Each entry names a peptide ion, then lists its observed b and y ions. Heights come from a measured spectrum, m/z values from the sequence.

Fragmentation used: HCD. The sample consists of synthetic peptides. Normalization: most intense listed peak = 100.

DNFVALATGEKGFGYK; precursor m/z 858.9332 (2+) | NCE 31
147.1128[18.0][y1] 230.0771[97.0][b2] 310.1761[4.0][y2] 367.1976[10.0][y3]
377.1456[100.0][b3] 476.2140[32.0][b4] 514.2660[5.0][y4] 547.2511[30.0][b5]
571.2875[19.0][y5] 585.8113[6.0][y11++] 621.3299[13.0][y12++] 660.3351[10.0][b6]
670.8641[11.0][y13++] 699.3824[13.0][y6] 731.3723[6.0][b7] 744.3983[10.0][y14++]
801.4197[4.0][y15++] 828.4250[6.0][y7] 885.4465[31.0][y8] 986.4942[51.0][y9]
1057.5312[67.0][y10] 1170.6154[47.0][y11] 1241.6525[75.0][y12] 1340.7208[19.0][y13]

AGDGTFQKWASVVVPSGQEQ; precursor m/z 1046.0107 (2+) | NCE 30
147.0764[5.0][y1] 276.1190[6.0][y2] 402.1619[4.0][b5] 404.1776[2.0][y3]
461.1991[3.0][y4] 548.2311[3.0][y5] 549.2303[2.0][b6] 645.2839[100.0][y6]
674.3383[1.0][b13++] 677.2889[3.0][b7] 744.3522[16.0][y7] 805.3839[5.0][b8]
843.4207[2.0][y8] 991.4632[6.0][b9] 1062.5004[6.0][b10] 1149.5323[3.0][b11]
1248.6007[6.0][b12] 1347.6692[7.0][b13] 1446.7375[12.0][b14]

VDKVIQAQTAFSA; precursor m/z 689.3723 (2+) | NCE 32
177.0870[100.0][y2] 215.1026[8.0][b2] 324.1554[25.0][y3] 343.1976[18.0][b3]
377.7265[3.0][b7++] 441.7558[5.0][b8++] 442.2660[41.0][b4] 492.2797[17.0][b9++]
496.2402[3.0][y5] 527.7982[5.0][b10++] 555.3501[30.0][b5] 624.2988[3.0][y6]
683.4086[25.0][b6] 754.4457[18.0][b7] 882.5043[14.0][b8] 983.5520[12.0][b9]
1054.5891[33.0][b10] 1201.6576[9.0][b11]

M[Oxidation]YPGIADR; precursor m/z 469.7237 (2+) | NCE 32
175.1190[19.0][y1] 290.1459[2.0][y2] 311.1060[5.0][b2] 314.6743[13.0][y6++]
361.1830[6.0][y3] 474.2671[4.0][y4] 531.2885[18.0][y5] 628.3413[100.0][y6]
791.4046[4.0][y7]

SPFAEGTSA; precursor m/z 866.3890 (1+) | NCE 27
177.0870[4.0][y2] 185.0921[15.0][b2] 278.1347[2.0][y3] 332.1605[49.0][b3]
335.1561[3.0][y4] 403.1976[66.0][b4] 464.1987[19.0][y5] 532.2402[100.0][b5]
535.2358[24.0][y6] 589.2617[34.0][b6] 682.3043[7.0][y7] 690.3093[45.0][b7]
777.3414[19.0][b8] 779.3570[11.0][y8]

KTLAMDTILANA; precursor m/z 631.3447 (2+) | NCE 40
204.0979[70.0][y2] 230.1499[7.0][b2] 275.1350[13.0][y3] 343.2340[11.0][b3]
381.1967[5.0][b7++] 388.2191[4.0][y4] 414.2711[23.0][b4] 545.3116[25.0][b5]
660.3385[37.0][b6] 717.3777[8.0][y7] 761.3862[91.0][b7] 874.4703[100.0][b8]
987.5543[16.0][b9] 1058.5914[4.0][b10]

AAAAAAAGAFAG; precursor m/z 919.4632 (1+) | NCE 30
143.0815[3.0][b2] 214.1186[23.0][b3] 285.1557[51.0][b4] 294.1448[5.0][y3]
356.1928[85.0][b5] 427.2299[96.0][b6] 493.2405[5.0][y6] 498.2671[24.0][b7]
555.2885[100.0][b8] 564.2776[2.0][y7] 626.3256[46.0][b9] 773.3940[12.0][b10]
844.4312[2.0][b11]

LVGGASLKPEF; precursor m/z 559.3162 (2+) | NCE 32
166.0863[9.0][y1] 213.1598[59.0][b2] 270.1812[7.0][b3] 295.1288[2.0][y2]
327.2027[2.0][b4] 392.1816[42.0][y3] 396.2185[3.0][y7++] 398.2398[2.0][b5]
485.2718[5.0][b6] 520.2766[34.0][y4] 598.3559[1.0][b7] 633.3607[8.0][y5]
720.3926[18.0][y6] 791.4298[5.0][y7] 823.5036[1.0][b9] 848.4512[10.0][y8]
905.4727[100.0][y9] 1004.5411[10.0][y10]

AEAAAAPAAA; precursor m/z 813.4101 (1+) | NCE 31
161.0921[5.0][y2] 201.0870[10.0][b2] 232.1292[6.0][y3] 272.1241[29.0][b3]
329.1819[100.0][y4] 343.1612[29.0][b4] 400.2191[18.0][y5] 414.1983[46.0][b5]
485.2354[15.0][b6] 582.2882[7.0][b7] 653.3253[6.0][b8] 724.3624[2.0][b9]

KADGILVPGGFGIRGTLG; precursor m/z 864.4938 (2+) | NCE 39
189.1234[1.0][y2] 200.1394[4.0][b2] 315.1663[11.0][b3] 372.1878[5.0][b4]
485.2718[15.0][b5] 503.2936[4.0][y5] 528.2979[1.0][b11++] 598.3559[9.0][b6]
673.3992[3.0][y7] 697.4243[4.0][b7] 820.4676[2.0][y8] 877.4890[3.0][y9]
934.5105[6.0][y10] 1031.5632[100.0][y11] 1112.6099[1.0][b12] 1130.6317[18.0][y12]
1243.7157[17.0][y13] 1356.7998[1.0][y14] 1413.8213[4.0][y15]

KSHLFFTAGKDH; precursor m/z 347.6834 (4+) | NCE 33
156.0768[100.0][y1] 177.1002[2.0][b3++] 200.1030[3.0][y3++] 216.1343[2.0][b2]
228.6137[13.0][y4++] 264.1323[12.0][y5++] 271.1037[70.0][y2] 307.1765[6.0][b5++]
314.6561[8.0][y6++] 353.1932[13.0][b3] 380.7107[4.0][b6++] 388.1903[6.0][y7++]
391.5331[1.0][y10+++] 399.1987[10.0][y3] 420.5438[1.0][y11+++] 431.2345[2.0][b7++]
456.2201[44.0][y4] 461.7245[2.0][y8++] 466.2773[5.0][b4] 527.2573[30.0][y5]
613.3456[4.0][b5] 628.3049[18.0][y6] 775.3734[3.0][y7]